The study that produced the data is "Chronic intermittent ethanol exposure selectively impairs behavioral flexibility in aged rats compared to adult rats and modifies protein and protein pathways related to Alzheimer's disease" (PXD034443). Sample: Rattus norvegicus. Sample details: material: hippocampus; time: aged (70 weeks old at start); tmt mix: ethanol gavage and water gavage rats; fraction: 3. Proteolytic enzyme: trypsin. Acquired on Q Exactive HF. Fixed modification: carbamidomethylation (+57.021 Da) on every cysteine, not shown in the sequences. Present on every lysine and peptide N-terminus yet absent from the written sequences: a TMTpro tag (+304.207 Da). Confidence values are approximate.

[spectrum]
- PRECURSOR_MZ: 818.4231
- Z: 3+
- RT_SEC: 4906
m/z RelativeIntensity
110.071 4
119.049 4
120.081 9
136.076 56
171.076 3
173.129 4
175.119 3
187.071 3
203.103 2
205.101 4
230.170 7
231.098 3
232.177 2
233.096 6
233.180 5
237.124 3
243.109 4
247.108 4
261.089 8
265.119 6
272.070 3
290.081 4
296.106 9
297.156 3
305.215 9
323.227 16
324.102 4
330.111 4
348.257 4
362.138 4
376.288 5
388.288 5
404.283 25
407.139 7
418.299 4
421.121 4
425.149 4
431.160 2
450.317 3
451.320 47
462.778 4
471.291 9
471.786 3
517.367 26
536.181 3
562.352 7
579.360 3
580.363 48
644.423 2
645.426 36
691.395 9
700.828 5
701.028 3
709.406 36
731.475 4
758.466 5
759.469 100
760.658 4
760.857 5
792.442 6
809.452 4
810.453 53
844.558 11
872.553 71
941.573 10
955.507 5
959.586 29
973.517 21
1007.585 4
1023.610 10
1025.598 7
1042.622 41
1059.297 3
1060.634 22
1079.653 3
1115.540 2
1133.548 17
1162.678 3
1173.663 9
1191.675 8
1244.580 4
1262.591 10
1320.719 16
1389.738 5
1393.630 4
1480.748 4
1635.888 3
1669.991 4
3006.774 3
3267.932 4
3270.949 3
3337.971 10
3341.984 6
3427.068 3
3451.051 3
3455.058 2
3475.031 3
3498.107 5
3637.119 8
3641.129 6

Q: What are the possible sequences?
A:
- VLQNLSTMECYTEEK: 99%

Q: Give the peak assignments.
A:
ion	m/z
imm Y	136.076
TE-CO internal	203.103
TM-CO internal	205.101
TE internal	231.098
TM internal	233.096
YT-CO internal	237.124
QN internal	243.109
YT-H2O internal	247.108
ME internal	261.089
YT internal	265.119
EC-H2O internal	272.070
EC internal	290.081
CY-CO internal	296.106
cleaved tag	305.215
CY internal	324.102
TME internal	362.138
a1	376.288
b1	404.283
CYT-H2O internal	407.139
MEC internal	421.121
CYT internal	425.149
y1	451.320
b2	517.367
y2-H2O	562.352
y2	580.363
b3	645.426
y3-H2O	691.395
y3	709.406
a4	731.475
b4	759.469
y4-H2O	792.442
y4	810.453
a5	844.558
b5	872.553
b6-H2O	941.573
y5-H2O	955.507
b6	959.586
y5	973.517
b7-H2O	1042.622
b7	1060.634
y6-H2O	1115.540
y6	1133.548
b8-H2O	1173.663
b8	1191.675
y7-H2O	1244.580
y7	1262.591
b9	1320.719
y8	1393.630
b10	1480.748

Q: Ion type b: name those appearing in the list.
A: b1, b2, b3, b4, b5, b6, b7, b8, b9 and b10.

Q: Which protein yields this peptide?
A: Kinesin-like protein KIF21B (Kif21b, F1M5N7), residues 684 to 698.